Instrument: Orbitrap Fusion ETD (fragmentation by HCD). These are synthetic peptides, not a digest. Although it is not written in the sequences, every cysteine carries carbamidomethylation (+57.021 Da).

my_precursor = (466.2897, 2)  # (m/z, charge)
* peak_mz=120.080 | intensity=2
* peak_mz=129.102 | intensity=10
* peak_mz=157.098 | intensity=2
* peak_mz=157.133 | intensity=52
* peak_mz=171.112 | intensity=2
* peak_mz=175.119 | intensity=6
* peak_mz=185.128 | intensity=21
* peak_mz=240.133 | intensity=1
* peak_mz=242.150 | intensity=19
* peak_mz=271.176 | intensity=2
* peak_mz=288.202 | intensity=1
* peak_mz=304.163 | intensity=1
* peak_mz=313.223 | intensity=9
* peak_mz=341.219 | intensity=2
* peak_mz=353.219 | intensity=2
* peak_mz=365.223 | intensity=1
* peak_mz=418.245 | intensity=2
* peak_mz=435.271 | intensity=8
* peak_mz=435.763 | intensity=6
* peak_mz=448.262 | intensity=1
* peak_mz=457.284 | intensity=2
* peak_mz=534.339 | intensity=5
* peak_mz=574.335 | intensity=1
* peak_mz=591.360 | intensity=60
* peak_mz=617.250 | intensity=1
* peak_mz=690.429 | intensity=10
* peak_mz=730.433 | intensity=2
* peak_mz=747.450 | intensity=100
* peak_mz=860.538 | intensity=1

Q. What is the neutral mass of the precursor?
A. Computed: 930.565 Da. Method: (m/z − 1.00728) × 2.

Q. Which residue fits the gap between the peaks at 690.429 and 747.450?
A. A difference of 57.021 is observed; it matches glycine (G), residue mass 57.021.

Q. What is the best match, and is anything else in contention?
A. ALGVGVFLR
Confidence in the match: firm

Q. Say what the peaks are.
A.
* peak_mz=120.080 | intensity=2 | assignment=Imm-F
* peak_mz=129.102 | intensity=10 | assignment=int GV-CO
* peak_mz=157.098 | intensity=2 | assignment=int GV
* peak_mz=157.133 | intensity=52 | assignment=a2
* peak_mz=171.112 | intensity=2 | assignment=int LG
* peak_mz=175.119 | intensity=6 | assignment=y1
* peak_mz=185.128 | intensity=21 | assignment=b2
* peak_mz=240.133 | intensity=1 | assignment=?
* peak_mz=242.150 | intensity=19 | assignment=b3
* peak_mz=271.176 | intensity=2 | assignment=y2-NH3
* peak_mz=288.202 | intensity=1 | assignment=y2
* peak_mz=304.163 | intensity=1 | assignment=int GVF
* peak_mz=313.223 | intensity=9 | assignment=a4
* peak_mz=341.219 | intensity=2 | assignment=b4
* peak_mz=353.219 | intensity=2 | assignment=?
* peak_mz=365.223 | intensity=1 | assignment=?
* peak_mz=418.245 | intensity=2 | assignment=y3-NH3
* peak_mz=435.271 | intensity=8 | assignment=y3
* peak_mz=435.763 | intensity=6 | assignment=?
* peak_mz=448.262 | intensity=1 | assignment=?
* peak_mz=457.284 | intensity=2 | assignment=precursor-H2O^2+
* peak_mz=534.339 | intensity=5 | assignment=y4
* peak_mz=574.335 | intensity=1 | assignment=y5-NH3
* peak_mz=591.360 | intensity=60 | assignment=y5
* peak_mz=617.250 | intensity=1 | assignment=?
* peak_mz=690.429 | intensity=10 | assignment=y6
* peak_mz=730.433 | intensity=2 | assignment=?
* peak_mz=747.450 | intensity=100 | assignment=y7
* peak_mz=860.538 | intensity=1 | assignment=y8

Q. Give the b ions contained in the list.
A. b2, b3 and b4.

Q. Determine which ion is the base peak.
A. m/z: 747.450 | Ion: y7 | Description: the last 7 residues (GVGVFLR), charge 1+